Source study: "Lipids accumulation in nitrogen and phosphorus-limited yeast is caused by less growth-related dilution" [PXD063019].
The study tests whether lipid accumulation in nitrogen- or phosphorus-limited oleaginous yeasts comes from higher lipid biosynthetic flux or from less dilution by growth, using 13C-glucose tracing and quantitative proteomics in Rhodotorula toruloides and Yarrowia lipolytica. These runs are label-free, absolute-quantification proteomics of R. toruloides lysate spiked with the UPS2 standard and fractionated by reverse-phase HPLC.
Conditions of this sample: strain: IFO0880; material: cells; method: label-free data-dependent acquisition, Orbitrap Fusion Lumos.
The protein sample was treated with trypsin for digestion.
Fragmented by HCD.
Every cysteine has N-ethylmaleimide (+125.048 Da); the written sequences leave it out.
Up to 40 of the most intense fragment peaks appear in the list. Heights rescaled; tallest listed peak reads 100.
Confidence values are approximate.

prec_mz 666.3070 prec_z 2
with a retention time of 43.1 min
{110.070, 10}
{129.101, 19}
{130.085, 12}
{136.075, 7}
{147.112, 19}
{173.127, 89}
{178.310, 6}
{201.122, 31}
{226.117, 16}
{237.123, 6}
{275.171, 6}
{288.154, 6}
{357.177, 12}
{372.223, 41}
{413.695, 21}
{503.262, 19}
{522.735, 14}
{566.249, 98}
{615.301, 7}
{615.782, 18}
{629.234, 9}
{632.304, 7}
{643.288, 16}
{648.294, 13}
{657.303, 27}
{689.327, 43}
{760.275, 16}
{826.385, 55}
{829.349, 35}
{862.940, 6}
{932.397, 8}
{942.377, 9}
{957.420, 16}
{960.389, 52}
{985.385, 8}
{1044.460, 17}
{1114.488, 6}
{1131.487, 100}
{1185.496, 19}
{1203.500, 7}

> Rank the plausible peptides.
TVSSMHGEMPQK
Probability: 0.99

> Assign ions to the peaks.
147.112 = y1+; 275.171 = y2+; 372.223 = y3+; 503.262 = y4+; 632.304 = y5+; 689.327 = y6+; 826.385 = y7+; 413.695 = y7++; 957.420 = y8+; 1044.460 = y9+; 522.735 = y9++; 1131.487 = y10+; 566.249 = y10++; 615.782 = y11++; 201.122 = b2+; 288.154 = b3+; 643.288 = b6+; 829.349 = b8+; 960.389 = b9+; 1185.496 = b11+; 129.101 = y1-H2O+; 130.085 = y1-NH3+; 357.177 = b4-H2O+; 942.377 = b9-H2O+; 173.127 = a2+; 932.397 = a9+; 657.303 = precursor-H2O++; 226.117 = int PQ; 110.070 = H immonium

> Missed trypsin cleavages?
Count: 0.